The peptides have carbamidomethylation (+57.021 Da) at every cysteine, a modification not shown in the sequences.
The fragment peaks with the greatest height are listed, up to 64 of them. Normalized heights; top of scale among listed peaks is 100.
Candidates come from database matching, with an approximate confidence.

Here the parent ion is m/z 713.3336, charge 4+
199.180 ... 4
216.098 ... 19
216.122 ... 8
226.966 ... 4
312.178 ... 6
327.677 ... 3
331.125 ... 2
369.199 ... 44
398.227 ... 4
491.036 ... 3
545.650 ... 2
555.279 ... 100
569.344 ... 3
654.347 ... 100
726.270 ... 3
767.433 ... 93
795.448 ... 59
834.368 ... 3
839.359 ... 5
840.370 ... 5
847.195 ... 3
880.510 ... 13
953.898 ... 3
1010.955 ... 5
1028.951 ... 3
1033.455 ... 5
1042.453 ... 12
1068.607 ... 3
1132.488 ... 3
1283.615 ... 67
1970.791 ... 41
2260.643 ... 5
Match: SQDEEHIGHVMKEM[+15.9949]DGMIIVWGHR, uncertain; SQDEEHIGHVM[+15.9949]KEMDGMIIVWGHR, outside chance
The site of the modification is ambiguous.
Assignments (best match):
199.180 ... 4 unknown
216.098 ... 19 b2
216.122 ... 8 unknown
226.966 ... 4 unknown
312.178 ... 6 y2
327.677 ... 3 y5^2
331.125 ... 2 b3
369.199 ... 44 y3
398.227 ... 4 unknown
491.036 ... 3 unknown
545.650 ... 2 unknown
555.279 ... 100 y4
569.344 ... 3 unknown
654.347 ... 100 y5
726.270 ... 3 b6
767.433 ... 93 y6
795.448 ... 59 unknown
834.368 ... 3 b14^2
839.359 ... 5 b7
840.370 ... 5 b7 M+1
847.195 ... 3 unknown
880.510 ... 13 y7
953.898 ... 3 unknown
1010.955 ... 5 unknown
1028.951 ... 3 unknown
1033.455 ... 5 unknown
1042.453 ... 12 b18^2
1068.607 ... 3 unknown
1132.488 ... 3 unknown
1283.615 ... 67 unknown
1970.791 ... 41 b17
2260.643 ... 5 unknown

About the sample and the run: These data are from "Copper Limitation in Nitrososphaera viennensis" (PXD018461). The sample comes from Nitrososphaera viennensis EN76. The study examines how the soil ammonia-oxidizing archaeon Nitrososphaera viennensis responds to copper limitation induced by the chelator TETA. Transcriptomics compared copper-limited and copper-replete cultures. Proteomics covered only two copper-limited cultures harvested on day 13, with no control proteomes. Cleaved with trypsin. Instrument | Q Exactive Plus. Processing: isotope clusters collapsed and converted to charge 1; other peaks left as measured.